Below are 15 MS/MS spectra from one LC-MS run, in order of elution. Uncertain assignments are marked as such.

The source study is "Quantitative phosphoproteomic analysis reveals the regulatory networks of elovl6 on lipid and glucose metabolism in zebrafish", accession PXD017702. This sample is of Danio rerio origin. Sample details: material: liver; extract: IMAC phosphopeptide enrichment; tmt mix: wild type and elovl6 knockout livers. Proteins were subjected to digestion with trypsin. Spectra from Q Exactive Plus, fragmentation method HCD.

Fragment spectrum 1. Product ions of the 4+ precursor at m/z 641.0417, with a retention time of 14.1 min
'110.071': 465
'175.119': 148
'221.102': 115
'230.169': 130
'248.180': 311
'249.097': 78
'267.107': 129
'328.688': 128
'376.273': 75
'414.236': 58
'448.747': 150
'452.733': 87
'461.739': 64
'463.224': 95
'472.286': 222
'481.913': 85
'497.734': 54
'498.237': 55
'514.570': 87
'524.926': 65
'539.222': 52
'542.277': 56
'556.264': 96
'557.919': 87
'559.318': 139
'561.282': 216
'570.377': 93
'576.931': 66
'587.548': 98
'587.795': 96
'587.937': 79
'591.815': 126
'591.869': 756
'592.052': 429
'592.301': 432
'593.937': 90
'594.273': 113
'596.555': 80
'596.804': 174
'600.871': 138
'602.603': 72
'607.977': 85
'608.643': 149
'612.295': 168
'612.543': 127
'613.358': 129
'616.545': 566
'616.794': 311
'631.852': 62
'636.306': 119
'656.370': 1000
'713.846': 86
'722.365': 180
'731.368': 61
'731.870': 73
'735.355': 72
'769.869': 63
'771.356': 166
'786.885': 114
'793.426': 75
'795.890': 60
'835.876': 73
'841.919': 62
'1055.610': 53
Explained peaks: imm H at 110.071; y1 at 175.119; whole tag at 230.169; y6 2+ at 328.688; b5-H3PO4 2+ at 414.236; y8-H2O 2+ at 452.733; y8 2+ at 461.739; b5 2+ at 463.224; y4 at 472.286; b6-H3PO4 2+ at 497.734; b6-H3PO4 2+ isotope at 498.237; y5 at 559.318; parent-H3PO4 4+ at 616.545; parent-H3PO4 4+ isotope at 616.794; y11 2+ at 636.306; y6 at 656.370; b10-H3PO4 2+ at 713.846; y13 2+ at 735.355; y14-H3PO4 2+ at 769.869; b11-H3PO4 2+ at 771.356; y7 at 793.426; b12-H3PO4 2+ at 835.876
Call: [+229.1629]-TRS[+79.9663]RDS[+79.9663]PTPHDEHPSPLSR, probability 0.60; or [+229.1629]-T[+79.9663]RSRDS[+79.9663]PTPHDEHPSPLSR, probability 0.35

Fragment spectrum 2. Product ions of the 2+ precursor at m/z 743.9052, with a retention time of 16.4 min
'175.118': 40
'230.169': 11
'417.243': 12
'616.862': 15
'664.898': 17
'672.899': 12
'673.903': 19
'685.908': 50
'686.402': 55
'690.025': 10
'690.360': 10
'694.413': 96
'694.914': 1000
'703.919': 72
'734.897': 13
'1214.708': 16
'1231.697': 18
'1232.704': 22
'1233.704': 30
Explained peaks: y1 at 175.118; whole tag at 230.169; y3 at 417.243; parent-H3PO4 2+ at 694.914; parent-H2O 2+ at 734.897; b7-H3PO4 at 1214.708
Call: [+229.1629]-S[+79.9663]K[+229.1629]TQSLER, probability 0.45; or [+229.1629]-SK[+229.1629]TQS[+79.9663]LER, probability 0.30; or [+229.1629]-SK[+229.1629]T[+79.9663]QSLER, probability 0.15

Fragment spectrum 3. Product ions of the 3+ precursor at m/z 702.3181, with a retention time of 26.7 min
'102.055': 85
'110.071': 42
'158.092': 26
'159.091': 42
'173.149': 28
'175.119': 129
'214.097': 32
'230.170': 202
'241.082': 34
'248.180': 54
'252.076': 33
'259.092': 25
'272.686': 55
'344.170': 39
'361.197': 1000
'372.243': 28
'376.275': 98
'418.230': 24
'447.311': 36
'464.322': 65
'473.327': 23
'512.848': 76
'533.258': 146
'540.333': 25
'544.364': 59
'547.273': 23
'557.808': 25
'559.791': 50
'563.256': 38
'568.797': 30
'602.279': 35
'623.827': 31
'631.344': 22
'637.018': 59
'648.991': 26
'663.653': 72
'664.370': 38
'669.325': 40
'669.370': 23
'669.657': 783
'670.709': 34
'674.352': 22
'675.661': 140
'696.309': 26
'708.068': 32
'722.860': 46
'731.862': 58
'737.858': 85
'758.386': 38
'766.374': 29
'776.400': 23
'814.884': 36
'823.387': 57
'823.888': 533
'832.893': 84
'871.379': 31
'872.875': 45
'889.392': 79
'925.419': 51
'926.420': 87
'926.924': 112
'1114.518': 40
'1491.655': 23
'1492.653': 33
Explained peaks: y1-NH3 at 158.092; imm W at 159.091; y1 at 175.119; whole tag at 230.170; y2-NH3 at 344.170; y2 at 361.197; b2 at 418.230; b3 at 533.258; y7-H3PO4 2+ at 559.791; y4 at 563.256; b4-H2O at 602.279; b8 2+ at 623.827; parent-H3PO4 3+ at 669.657; parent-H2O 3+ at 696.309; b10-H3PO4 2+ at 722.860; y11-H3PO4 2+ at 737.858; b11-H3PO4 2+ at 766.374; b12-H3PO4 2+ at 823.888; b7-H2O at 871.379; b12 2+ at 872.875; b7 at 889.392
Call: [+229.1629]-GMDSGPDK[+229.1629]T[+79.9663]DSDWR, probability 0.60; or [+229.1629]-GMDSGPDK[+229.1629]TDS[+79.9663]DWR, probability 0.35; or [+229.1629]-GMDS[+79.9663]GPDK[+229.1629]TDSDWR, probability 0.05

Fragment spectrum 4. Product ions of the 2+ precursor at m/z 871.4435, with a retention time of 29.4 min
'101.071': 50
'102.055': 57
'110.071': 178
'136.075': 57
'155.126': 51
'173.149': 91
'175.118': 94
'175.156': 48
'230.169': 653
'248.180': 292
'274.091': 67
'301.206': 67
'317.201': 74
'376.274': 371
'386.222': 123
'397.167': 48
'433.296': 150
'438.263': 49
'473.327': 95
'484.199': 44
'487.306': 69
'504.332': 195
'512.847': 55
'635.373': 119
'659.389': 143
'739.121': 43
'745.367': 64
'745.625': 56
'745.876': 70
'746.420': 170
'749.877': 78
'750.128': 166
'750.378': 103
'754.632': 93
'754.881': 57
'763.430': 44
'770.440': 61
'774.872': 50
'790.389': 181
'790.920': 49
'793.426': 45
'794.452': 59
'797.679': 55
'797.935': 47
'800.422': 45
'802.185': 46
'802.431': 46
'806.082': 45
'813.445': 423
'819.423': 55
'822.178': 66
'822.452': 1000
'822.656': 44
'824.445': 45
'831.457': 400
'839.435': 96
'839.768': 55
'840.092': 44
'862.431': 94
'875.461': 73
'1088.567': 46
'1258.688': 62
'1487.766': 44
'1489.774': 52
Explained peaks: imm E at 102.055; whole tag at 230.169; b1 at 317.201; y1 at 376.274; b2-H3PO4 at 386.222; y2 at 433.296; b2 at 484.199; y4 at 659.389; y5 at 746.420; parent-H3PO4 2+ at 822.452; parent-H2O 2+ at 862.431; y6 at 875.461; y8 at 1088.567; y10 at 1258.688
Call: [+229.1629]-SS[+79.9663]GLNVESPEGK[+229.1629], probability 0.70; or [+229.1629]-S[+79.9663]SGLNVESPEGK[+229.1629], probability 0.30

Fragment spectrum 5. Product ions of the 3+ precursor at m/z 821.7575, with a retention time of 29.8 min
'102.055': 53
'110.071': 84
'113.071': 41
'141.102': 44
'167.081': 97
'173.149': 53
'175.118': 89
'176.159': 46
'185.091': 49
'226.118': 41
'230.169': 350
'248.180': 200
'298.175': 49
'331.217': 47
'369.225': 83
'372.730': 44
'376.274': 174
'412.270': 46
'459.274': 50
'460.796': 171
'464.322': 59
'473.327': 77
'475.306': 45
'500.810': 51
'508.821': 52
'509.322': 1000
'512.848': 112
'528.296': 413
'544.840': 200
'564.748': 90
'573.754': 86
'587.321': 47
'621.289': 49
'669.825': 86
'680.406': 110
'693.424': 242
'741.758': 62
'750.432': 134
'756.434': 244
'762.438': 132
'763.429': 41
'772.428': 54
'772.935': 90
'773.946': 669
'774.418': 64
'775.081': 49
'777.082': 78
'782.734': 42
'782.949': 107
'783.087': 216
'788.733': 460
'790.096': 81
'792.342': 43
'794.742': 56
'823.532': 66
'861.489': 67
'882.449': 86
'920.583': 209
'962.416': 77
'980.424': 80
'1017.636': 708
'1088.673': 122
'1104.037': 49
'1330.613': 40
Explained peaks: int(PS-H2O) at 167.081; y1 at 175.118; int(PS) at 185.091; whole tag at 230.169; int(PSL) at 298.175; b1 at 331.217; y3 at 369.225; y5 2+ at 412.270; b2 at 459.274; y6 2+ at 460.796; y7-NH3 2+ at 500.810; y7 2+ at 509.322; b3-H3PO4 at 528.296; y8 2+ at 544.840; y11 2+ at 693.424; b5-H2O at 792.342; y5 at 823.532; y6 at 920.583; b7-H3PO4 at 980.424; y7 at 1017.636; y8 at 1088.673
Call: [+229.1629]-TQS[+79.9663]PSTS[+79.9663]PSLAPPPK[+229.1629]PPR, probability 0.50; or [+229.1629]-TQS[+79.9663]PS[+79.9663]TSPSLAPPPK[+229.1629]PPR, probability 0.40; or [+229.1629]-TQS[+79.9663]PST[+79.9663]SPSLAPPPK[+229.1629]PPR, probability 0.05

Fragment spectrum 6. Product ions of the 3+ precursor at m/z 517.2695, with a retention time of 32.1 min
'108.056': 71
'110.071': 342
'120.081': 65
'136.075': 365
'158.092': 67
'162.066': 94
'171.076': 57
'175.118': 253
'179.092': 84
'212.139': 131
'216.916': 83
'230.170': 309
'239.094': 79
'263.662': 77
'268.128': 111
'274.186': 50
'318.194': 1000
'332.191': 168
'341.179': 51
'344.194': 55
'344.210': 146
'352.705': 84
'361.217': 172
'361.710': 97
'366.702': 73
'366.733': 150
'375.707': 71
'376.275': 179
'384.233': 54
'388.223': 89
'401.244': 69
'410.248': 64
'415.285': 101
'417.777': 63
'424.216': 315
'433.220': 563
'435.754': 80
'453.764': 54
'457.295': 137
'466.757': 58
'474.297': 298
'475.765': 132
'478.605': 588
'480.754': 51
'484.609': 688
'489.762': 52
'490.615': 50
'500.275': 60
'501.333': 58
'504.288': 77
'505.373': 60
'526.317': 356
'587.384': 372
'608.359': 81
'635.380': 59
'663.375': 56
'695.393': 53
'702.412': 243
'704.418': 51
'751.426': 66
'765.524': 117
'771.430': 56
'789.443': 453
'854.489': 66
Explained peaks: imm H at 110.071; y1-NH3 at 158.092; y1 at 175.118; whole tag at 230.170; y2 at 274.186; b4-H3PO4 2+ at 332.191; y3-NH3 at 344.194; b1 at 344.210; y3 at 361.217; b5-H3PO4 2+ at 375.707; b6-H3PO4 2+ at 433.220; b2 at 457.295; y4 at 474.297; parent-H3PO4 3+ at 484.609; b7-H3PO4 2+ at 489.762; b3-H3PO4 at 526.317; y5 at 587.384; b4-H3PO4 at 663.375; y6 at 702.412; y7-H2O at 771.430; y7 at 789.443
Call: [+229.1629]-NLS[+79.9663]HSDILSVR, probability 0.99

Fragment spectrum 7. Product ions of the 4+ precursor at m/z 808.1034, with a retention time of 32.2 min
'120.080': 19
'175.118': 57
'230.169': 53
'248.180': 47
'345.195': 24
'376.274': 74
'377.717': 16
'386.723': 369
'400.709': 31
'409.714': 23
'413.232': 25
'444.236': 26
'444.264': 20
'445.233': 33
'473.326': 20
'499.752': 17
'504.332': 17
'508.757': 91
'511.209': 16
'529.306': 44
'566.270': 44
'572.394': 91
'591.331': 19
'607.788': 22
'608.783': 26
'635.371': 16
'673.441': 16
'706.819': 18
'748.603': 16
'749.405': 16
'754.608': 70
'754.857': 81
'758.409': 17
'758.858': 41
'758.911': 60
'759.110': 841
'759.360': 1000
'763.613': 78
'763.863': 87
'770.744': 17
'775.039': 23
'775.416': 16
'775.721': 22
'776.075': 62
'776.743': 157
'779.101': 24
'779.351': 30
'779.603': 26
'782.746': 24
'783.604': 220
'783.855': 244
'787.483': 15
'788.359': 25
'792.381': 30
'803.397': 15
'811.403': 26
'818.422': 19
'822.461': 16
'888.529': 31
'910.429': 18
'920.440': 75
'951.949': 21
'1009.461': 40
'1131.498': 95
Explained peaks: imm F at 120.080; y1 at 175.118; whole tag at 230.169; b1 at 345.195; y7-H2O 2+ at 377.717; y7 2+ at 386.723; y8 2+ at 444.236; b2 at 444.264; y9-H2O 2+ at 499.752; y9 2+ at 508.757; y5 at 529.306; y10 2+ at 566.270; b3 at 591.331; y11-H3PO4 2+ at 607.788; b5 at 749.405; parent-H3PO4 4+ at 783.604; parent-H3PO4 4+ isotope at 783.855; b6-H3PO4 at 818.422; b16-H3PO4 2+ at 910.429
Call: [+229.1629]-DVFGTS[+79.9663]AAAEATRDEST[+79.9663]DEDSRPGSLR, probability 0.65; or [+229.1629]-DVFGTS[+79.9663]AAAEATRDES[+79.9663]TDEDSRPGSLR, probability 0.10; or [+229.1629]-DVFGT[+79.9663]SAAAEATRDEST[+79.9663]DEDSRPGSLR, probability 0.05

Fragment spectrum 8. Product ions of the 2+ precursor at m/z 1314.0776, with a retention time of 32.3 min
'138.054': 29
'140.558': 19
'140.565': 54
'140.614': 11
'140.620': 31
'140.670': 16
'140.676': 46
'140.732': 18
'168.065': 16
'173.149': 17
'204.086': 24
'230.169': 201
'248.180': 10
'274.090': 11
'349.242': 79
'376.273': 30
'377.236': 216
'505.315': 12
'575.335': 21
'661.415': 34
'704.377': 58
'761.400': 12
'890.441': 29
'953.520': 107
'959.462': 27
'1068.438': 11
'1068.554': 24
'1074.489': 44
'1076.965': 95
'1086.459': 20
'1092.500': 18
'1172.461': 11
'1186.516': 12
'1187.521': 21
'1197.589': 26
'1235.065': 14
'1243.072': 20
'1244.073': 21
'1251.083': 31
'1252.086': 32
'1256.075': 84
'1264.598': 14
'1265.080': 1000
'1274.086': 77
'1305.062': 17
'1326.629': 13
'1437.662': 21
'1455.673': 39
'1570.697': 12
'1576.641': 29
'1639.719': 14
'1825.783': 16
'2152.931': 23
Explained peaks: whole tag at 230.169; a1 at 349.242; y1 at 376.273; b1 at 377.236; y2 at 505.315; b3 at 575.335; y3 at 661.415; b4 at 704.377; b5 at 761.400; b6 at 890.441; y5 at 953.520; b7-H3PO4 at 959.462; y6 at 1068.554; b8-H3PO4 at 1074.489; y16-H3PO4 2+ at 1076.965; b8 at 1172.461; y7 at 1197.589; parent-H3PO4 2+ at 1265.080; parent-H2O 2+ at 1305.062; y8 at 1326.629; y9-H2O at 1437.662; y9 at 1455.673; y10 at 1570.697; b12-H3PO4 at 1576.641; y11-H3PO4 at 1639.719; y13-H3PO4 at 1825.783; y16-H3PO4 at 2152.931
Call: [+229.1629]-FPTEGES[+79.9663]DEEEDYEREK[+229.1629], probability 0.99

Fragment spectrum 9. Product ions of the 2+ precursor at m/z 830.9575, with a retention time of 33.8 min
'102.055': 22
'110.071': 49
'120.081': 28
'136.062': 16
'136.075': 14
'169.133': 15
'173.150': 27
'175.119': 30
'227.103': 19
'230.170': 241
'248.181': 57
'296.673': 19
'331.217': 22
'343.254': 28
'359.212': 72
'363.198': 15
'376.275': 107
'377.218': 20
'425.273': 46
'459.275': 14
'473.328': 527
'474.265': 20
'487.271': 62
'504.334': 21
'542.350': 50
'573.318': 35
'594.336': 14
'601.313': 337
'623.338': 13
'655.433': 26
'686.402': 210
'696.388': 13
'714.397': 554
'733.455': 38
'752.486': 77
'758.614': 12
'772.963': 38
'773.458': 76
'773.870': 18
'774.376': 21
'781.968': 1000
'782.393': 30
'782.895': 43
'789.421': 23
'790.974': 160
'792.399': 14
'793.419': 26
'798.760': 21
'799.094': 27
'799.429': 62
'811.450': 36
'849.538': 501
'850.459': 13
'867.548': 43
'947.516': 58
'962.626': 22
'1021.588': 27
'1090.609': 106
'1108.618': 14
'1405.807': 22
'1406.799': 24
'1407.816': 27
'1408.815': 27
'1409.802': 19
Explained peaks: imm E at 102.055; whole tag at 230.170; a1 at 331.217; b1 at 359.212; y1 at 376.275; y6-H3PO4 2+ at 425.273; a2 at 459.275; y2 at 473.328; y6 2+ at 474.265; b2 at 487.271; y3-H3PO4 at 542.350; a3 at 573.318; b3 at 601.313; y4-H3PO4 at 655.433; a4 at 686.402; b4-H2O at 696.388; b4 at 714.397; y5-H3PO4 at 752.486; parent-H3PO4 2+ at 781.968; b5 at 811.450; y6-H3PO4 at 849.538; y5 at 850.459; y6 at 947.516; y7-H3PO4 at 962.626; b7 at 1021.588; b8-H3PO4 at 1090.609
Call: [+229.1629]-EQNIPPIS[+79.9663]PK[+229.1629], probability 0.99

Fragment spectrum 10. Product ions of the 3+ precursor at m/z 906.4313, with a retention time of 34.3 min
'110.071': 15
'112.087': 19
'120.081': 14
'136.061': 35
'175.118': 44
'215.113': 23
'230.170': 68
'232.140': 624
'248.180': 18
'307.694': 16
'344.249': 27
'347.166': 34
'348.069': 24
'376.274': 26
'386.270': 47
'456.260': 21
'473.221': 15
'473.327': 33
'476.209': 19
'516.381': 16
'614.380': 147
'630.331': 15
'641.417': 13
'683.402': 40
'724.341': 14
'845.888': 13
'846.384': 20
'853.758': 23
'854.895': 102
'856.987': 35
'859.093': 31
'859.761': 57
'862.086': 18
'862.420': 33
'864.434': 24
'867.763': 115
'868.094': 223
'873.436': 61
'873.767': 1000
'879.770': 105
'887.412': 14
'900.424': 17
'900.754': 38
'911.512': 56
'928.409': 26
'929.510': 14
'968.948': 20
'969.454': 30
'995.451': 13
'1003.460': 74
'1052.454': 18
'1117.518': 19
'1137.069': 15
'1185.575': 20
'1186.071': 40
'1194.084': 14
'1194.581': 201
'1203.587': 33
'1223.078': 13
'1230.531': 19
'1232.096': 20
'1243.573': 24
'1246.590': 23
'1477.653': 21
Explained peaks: imm R-NH3 at 112.087; imm F at 120.081; y1 at 175.118; y2-NH3 at 215.113; whole tag at 230.170; y2 at 232.140; b3 2+ at 307.694; y3 at 347.166; b1 at 386.270; b6-H3PO4 2+ at 456.260; y8 2+ at 473.221; y4 at 476.209; b3 at 614.380; b9-H3PO4 2+ at 630.331; b4-H3PO4 at 683.402; y13 2+ at 724.341; y15-H2O 2+ at 845.888; y15-NH3 2+ at 846.384; y15 2+ at 854.895; parent-H3PO4 3+ at 873.767; parent-H2O 3+ at 900.424; parent-NH3 3+ at 900.754; b6-H3PO4 at 911.512; y8-NH3 at 928.409; y17 2+ at 968.948; y17 2+ isotope at 969.454; y18-H3PO4 2+ at 1003.460; y18 2+ at 1052.454; y20-H3PO4 2+ at 1117.518; b18-H3PO4 2+ at 1137.069; b19-H3PO4 2+ at 1194.581; y11-NH3 at 1230.531; b19 2+ at 1243.573
Call: [+229.1629]-RIDS[+79.9663]IDNFSLSNTPSREEDGR, probability 0.99

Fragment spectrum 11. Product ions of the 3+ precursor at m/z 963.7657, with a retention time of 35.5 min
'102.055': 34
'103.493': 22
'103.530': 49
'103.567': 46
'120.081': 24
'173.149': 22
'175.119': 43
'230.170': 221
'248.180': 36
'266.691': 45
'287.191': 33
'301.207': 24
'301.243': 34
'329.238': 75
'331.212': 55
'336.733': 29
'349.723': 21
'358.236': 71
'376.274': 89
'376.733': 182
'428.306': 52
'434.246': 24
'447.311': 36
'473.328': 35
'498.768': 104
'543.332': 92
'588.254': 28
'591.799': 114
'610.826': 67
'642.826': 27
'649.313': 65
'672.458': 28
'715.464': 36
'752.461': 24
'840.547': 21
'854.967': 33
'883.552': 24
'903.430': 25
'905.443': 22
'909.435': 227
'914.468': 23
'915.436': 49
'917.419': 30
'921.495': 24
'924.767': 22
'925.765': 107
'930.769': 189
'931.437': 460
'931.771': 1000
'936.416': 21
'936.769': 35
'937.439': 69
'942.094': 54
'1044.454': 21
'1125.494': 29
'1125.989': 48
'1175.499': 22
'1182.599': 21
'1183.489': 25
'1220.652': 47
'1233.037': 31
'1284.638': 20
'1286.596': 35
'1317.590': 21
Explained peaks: imm E at 102.055; imm F at 120.081; whole tag at 230.170; y2 2+ at 266.691; a1 at 301.243; b1 at 329.238; y1 at 376.274; y4 2+ at 376.733; b2 at 428.306; y5 2+ at 434.246; y6 2+ at 498.768; y8 2+ at 591.799; y9 2+ at 649.313; y4 at 752.461; y14-H3PO4 2+ at 936.416; y17-H3PO4 2+ at 1125.494; y17-H3PO4 2+ isotope at 1125.989; y8 at 1182.599
Call: [+229.1629]-VVNYSQFNES[+79.9663]DDADEDYGRK[+229.1629], probability 0.55; or [+229.1629]-VVNYS[+79.9663]QFNESDDADEDYGRK[+229.1629], probability 0.25; or [+229.1629]-VVNY[+79.9663]SQFNESDDADEDYGRK[+229.1629], probability 0.10

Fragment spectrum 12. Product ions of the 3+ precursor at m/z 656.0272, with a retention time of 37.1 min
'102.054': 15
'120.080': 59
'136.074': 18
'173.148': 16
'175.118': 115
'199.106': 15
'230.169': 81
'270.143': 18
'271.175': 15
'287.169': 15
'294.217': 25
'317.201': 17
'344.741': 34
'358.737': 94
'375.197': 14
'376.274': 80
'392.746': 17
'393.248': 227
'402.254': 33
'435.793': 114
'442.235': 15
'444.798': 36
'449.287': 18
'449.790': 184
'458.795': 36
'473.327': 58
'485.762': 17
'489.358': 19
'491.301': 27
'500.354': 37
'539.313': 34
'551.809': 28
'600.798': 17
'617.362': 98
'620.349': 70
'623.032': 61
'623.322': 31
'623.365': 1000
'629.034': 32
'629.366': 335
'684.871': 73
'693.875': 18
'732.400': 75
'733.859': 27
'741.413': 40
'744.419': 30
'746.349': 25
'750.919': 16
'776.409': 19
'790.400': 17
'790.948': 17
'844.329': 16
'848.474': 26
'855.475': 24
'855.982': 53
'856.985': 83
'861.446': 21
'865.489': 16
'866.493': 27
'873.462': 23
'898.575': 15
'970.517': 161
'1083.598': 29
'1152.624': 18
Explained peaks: imm E at 102.054; y1 at 175.118; whole tag at 230.169; y2-NH3 at 271.175; b1 2+ at 294.217; b2 2+ at 358.737; b3-H3PO4 2+ at 393.248; b3 2+ at 442.235; b4-H3PO4 2+ at 449.790; y8 2+ at 485.762; y4 at 500.354; b7-H3PO4 2+ at 620.349; parent-H3PO4 3+ at 623.365; b8-H3PO4 2+ at 684.871; b8 2+ at 733.859; b9-H3PO4 2+ at 741.413; y6 at 744.419; b9 2+ at 790.400; b10-H3PO4 2+ at 790.948; a3 at 855.475; y7 at 873.462; b4-H3PO4 at 898.575; y8 at 970.517; y9 at 1083.598; y10-H3PO4 at 1152.624
Call: [+229.1629]-K[+229.1629]ES[+79.9663]IPEDEIVLR, probability 0.99

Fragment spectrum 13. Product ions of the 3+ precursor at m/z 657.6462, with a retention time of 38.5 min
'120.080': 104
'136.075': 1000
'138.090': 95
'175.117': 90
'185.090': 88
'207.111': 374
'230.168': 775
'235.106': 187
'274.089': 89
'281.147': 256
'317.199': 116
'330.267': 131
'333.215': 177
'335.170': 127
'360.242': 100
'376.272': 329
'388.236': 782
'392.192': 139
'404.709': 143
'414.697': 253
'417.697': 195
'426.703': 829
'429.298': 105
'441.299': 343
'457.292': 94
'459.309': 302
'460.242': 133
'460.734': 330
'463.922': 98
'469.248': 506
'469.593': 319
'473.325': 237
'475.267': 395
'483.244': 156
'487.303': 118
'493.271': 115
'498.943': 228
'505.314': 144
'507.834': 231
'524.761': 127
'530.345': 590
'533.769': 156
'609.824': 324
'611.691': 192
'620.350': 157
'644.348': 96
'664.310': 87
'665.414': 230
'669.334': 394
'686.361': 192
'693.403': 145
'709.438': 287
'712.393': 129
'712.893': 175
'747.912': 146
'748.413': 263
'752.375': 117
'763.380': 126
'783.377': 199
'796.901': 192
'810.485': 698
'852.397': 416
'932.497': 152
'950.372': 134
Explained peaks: imm Y at 136.075; whole tag at 230.168; y2 at 281.147; b1 at 317.199; a2 at 360.242; b2 at 388.236; a3 at 457.292; int(TK[+229.1629]A) at 530.345; b5-H3PO4 at 669.334; int(TK[+229.1629]AY) at 693.403; y4 at 709.438; b6-H3PO4 at 783.377; b11-H3PO4 2+ at 796.901; y5 at 810.485; b7-H3PO4 at 950.372
Call: [+229.1629]-SAPS[+79.9663]DNS[+79.9663]ITK[+229.1629]AYV, probability 0.99

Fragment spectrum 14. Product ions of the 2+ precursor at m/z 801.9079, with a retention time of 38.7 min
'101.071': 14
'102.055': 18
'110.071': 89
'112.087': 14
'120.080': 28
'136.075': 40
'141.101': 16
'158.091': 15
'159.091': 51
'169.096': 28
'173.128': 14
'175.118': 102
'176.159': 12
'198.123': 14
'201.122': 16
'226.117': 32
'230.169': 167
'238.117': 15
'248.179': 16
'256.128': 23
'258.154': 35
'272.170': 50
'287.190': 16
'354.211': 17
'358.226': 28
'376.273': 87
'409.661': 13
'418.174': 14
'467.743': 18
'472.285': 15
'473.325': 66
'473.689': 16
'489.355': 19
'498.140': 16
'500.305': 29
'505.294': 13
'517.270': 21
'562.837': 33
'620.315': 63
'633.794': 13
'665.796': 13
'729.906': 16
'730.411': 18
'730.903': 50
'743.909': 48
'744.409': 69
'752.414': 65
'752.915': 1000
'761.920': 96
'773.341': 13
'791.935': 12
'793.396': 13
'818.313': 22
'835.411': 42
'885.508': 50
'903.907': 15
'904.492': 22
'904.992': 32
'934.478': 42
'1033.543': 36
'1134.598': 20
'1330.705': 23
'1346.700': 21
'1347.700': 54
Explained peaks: imm R-NH3 at 112.087; imm F at 120.080; y1-NH3 at 158.091; int(VT-CO) at 173.128; y1 at 175.118; int(VT) at 201.122; whole tag at 230.169; y2-H3PO4 at 258.154; b1 at 287.190; b2 at 358.226; y4-H3PO4 at 472.285; b3 at 505.294; b4 at 620.315; parent-H3PO4 2+ at 752.915; parent-NH3 2+ at 793.396; b6 at 835.411; y8-H3PO4 at 885.508; b7 at 934.478; b8 at 1033.543; b9 at 1134.598; b11-H3PO4 at 1330.705
Call: [+229.1629]-GAFDTNVVTLT[+79.9663]R, probability 0.98

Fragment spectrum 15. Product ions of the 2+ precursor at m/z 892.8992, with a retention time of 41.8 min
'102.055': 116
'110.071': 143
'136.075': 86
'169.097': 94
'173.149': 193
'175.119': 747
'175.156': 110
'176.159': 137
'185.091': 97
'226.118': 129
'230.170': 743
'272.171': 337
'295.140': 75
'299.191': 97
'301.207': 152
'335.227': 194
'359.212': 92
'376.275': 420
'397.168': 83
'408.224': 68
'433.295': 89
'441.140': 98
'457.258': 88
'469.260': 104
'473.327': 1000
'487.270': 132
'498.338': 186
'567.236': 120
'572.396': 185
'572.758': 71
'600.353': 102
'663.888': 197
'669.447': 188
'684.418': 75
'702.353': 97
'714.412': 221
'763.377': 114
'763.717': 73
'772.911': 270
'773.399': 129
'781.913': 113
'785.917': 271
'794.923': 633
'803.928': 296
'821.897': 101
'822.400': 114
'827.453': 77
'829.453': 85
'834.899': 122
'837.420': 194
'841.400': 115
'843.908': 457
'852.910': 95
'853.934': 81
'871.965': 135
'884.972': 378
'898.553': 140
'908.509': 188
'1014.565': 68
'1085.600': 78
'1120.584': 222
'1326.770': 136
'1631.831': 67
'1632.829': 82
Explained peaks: imm H at 110.071; y1 at 175.119; whole tag at 230.170; b1 at 397.168; y4 at 498.338; b3-H3PO4 at 567.236; y5 at 684.418; parent-H3PO4 2+ at 843.908; y7 at 908.509; y9 at 1120.584
Call: [+229.1629]-S[+79.9663]TS[+79.9663]PDSHWPLLR, probability 0.90; or [+229.1629]-S[+79.9663]T[+79.9663]SPDSHWPLLR, probability 0.05